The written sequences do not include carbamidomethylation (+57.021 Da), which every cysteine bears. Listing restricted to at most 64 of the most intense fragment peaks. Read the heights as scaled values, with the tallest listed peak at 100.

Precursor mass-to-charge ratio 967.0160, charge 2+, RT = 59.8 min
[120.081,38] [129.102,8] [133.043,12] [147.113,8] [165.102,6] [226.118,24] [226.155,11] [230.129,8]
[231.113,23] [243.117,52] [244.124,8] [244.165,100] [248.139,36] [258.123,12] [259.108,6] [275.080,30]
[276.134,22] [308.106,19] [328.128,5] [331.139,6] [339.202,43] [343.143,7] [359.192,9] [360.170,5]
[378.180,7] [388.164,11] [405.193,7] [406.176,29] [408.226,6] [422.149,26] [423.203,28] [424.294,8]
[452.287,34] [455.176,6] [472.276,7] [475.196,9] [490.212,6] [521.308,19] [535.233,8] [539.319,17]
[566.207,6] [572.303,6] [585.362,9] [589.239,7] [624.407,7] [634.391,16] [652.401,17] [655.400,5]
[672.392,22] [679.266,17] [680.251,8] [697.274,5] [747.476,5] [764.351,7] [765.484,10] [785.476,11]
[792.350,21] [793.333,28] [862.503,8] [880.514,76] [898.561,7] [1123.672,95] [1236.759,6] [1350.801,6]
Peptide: QFFCNIPQLLSLLDPK
Confidence in the match: confident
Next best: none in contention
Theoretical neutral mass: 1932.0179 Da
Intensity explained: 71%
Observed mass: 1932.017 Da
Order not shown by the fragments: Q1-F2, P7-Q8
Peak assignments:
- y2, 244.165
- y10, 1123.672
- internal IPQ, 339.202
- imm(F), 120.081
- a2, 248.139
- internal IPQL, 452.287
- internal CN, 275.080
- b3-17, 406.176
- b3, 423.203
- b6-17, 793.333
- internal FCN, 422.149
- internal PQ, 226.118
- y6, 672.392
- b2, 276.134
- b6-18, 792.350
- internal FC, 308.106
- internal PQLLSL, 652.401
- internal PQLLS, 539.319
- b5-18, 679.266
- imm(C(cam)), 133.043
- b2-18, 258.123
- y2-18, 226.155
- internal CNI, 388.164
- y7, 785.476
- y5, 585.362
- y3, 359.192
- internal FCNI, 535.233
- b5-17, 680.251
- y1-18, 129.102
- y1, 147.113
- b3-18, 405.193
- y8, 898.561
- y4, 472.276
- y12, 1350.801
- b4-17, 566.207
- y11, 1236.759
- internal FFC, 455.176
- b2-17, 259.108
- b5, 697.274

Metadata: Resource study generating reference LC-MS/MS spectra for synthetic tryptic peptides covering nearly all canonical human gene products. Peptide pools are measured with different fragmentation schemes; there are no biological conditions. Experimental condition: run type: standard. Note that fragmentation was by HCD. Material: synthetic peptides.